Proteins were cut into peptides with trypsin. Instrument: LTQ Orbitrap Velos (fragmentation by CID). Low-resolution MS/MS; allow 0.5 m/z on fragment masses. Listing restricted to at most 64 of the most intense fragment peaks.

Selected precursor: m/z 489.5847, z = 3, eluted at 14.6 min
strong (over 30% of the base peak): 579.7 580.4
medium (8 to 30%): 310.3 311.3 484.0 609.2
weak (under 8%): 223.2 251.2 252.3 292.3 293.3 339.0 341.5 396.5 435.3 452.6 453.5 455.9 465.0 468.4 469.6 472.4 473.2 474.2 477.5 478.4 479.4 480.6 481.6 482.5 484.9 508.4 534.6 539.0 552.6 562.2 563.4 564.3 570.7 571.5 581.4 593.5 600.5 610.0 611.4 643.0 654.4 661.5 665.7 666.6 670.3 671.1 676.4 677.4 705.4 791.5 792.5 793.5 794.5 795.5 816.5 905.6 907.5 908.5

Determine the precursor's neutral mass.
Subtract 1.00728 from the m/z and multiply the result by 3: 1465.732 Da.

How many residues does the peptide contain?
Residue count: 12.

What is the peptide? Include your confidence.
HLIAQLDNHDYK [confident]

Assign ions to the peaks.
ion	m/z
b_2	251.2
y_2-H2O	292.3
y_2	310.3
precursor-H2O^3	484.0
y_9^2	552.6
b_5	563.4
b_10^2	579.7
y_10^2	609.2

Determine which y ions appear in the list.
y2, y9 and y10.

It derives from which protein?
Splicing_factor_ptsr1-like_protein (LINF_070014900, A0A6L0WKV8), residues 131 to 142.

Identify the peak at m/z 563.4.
The annotation at m/z 563.4 is b_5, which stands for the first 5 residues (HLIAQ), charge 1+.